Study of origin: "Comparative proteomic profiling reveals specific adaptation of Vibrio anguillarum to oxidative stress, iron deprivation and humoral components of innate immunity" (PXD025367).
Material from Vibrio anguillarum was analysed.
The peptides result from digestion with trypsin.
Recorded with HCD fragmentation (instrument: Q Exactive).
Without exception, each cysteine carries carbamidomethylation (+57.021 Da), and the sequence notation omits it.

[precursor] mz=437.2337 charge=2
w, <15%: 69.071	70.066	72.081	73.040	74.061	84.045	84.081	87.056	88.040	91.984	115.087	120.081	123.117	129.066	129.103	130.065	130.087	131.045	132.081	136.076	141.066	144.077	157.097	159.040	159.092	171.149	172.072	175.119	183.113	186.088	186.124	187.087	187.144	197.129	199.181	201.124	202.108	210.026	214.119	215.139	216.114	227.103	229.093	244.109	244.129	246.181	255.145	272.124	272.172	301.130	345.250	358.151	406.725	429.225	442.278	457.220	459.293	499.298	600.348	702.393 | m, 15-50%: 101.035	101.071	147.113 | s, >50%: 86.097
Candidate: (+43.01)-GAGWNVVK [high]
PTMs: carbamylation on the N-terminus
Chemical formula: C39H60N12O11
Precursor error: +2.7 ppm
Cleavages seen: 7 of 7
Taxon: Vibrio anguillarum
Observed mass: 872.453 Da
Order not fixed by the main ion series: none
Peak assignments: 72.081 [immonium V]; 73.040 [a1]; 84.081 [immonium K-NH3]; 87.056 [immonium N]; 101.035 [b1]; 129.103 [y1-H2O]; 130.087 [y1-NH3]; 144.077 [a2]; 147.113 [y1]; 159.092 [immonium W]; 172.072 [b2]; 229.093 [b3]; 246.181 [y2]; 345.250 [y3]; 358.151 [int(GWN)]; 457.220 [int(GWNV)]; 459.293 [y4]; 702.393 [y6]